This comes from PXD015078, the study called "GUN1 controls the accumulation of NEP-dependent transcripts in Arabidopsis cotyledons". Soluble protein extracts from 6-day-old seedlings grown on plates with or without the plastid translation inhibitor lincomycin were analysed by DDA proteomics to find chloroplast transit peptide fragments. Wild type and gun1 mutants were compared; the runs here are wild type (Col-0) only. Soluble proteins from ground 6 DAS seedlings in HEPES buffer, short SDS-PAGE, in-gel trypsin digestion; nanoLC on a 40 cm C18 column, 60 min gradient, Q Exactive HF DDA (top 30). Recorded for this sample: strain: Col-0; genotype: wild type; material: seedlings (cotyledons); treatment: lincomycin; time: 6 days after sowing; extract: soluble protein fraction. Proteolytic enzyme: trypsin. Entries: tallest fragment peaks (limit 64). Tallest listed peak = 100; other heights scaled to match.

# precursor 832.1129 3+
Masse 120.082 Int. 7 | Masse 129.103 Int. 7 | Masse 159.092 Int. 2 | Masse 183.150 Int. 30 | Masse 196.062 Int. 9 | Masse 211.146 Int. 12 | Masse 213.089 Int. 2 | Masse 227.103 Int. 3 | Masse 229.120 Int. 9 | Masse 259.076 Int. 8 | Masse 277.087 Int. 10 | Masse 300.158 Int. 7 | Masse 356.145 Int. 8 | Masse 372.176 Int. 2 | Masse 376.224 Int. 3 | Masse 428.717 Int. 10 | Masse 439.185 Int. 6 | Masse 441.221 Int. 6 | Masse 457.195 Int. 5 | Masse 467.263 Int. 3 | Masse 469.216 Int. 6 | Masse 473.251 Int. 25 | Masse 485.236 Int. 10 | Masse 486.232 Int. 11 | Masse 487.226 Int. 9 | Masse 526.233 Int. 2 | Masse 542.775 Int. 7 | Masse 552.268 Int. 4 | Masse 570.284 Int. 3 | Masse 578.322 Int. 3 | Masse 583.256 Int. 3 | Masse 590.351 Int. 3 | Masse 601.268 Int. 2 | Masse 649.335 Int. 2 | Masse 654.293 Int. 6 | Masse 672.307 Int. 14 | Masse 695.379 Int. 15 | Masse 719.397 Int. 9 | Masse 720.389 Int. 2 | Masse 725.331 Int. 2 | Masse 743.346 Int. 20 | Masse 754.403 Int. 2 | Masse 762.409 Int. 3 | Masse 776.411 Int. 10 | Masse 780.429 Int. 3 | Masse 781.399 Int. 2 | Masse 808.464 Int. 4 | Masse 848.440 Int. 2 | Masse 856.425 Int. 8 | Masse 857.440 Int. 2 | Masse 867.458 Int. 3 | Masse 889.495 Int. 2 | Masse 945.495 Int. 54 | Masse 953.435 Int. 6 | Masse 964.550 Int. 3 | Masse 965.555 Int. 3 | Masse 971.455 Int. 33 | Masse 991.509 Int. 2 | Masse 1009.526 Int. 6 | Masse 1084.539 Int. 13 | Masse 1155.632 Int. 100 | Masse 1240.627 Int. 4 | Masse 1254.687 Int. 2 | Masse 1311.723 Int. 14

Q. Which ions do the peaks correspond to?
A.
- y4, 376.22
- y6, 590.35
- y7, 719.40
- y8, 848.44
- y9, 945.50
- y9(2+), 473.25
- y11, 1155.63
- y11(2+), 578.32
- y13, 1311.72
- b2, 277.09
- b4, 487.23
- b6, 601.27
- b7, 672.31
- b8, 743.35
- b9, 856.43
- b10, 971.46
- b11, 1084.54
- b13, 1240.63
- y1-H2O, 129.10
- b2-CH4SO, 213.09
- b2-H2O, 259.08
- b4-H2O, 469.22
- b5-H2O, 526.23
- b6-H2O, 583.26
- b7-H2O, 654.29
- b8-H2O, 725.33
- internal PI-CO, 183.15
- internal PI, 211.15
- internal PE, 227.10
- internal LD, 229.12
- internal ALD, 300.16
- internal PEE, 356.15
- internal PEET, 457.20
- internal PIGGAA, 467.26
- internal PEETI, 570.28

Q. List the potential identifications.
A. EM[Oxidation]PIGGAALDLVGVPLPEETISAAK (99%)

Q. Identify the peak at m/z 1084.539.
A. That peak, m/z 1084.539, is b11: the first 11 residues (EMPIGGAALDL), charge 1+.

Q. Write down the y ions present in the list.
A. y4, y6, y7, y8, y9, y11 and y13.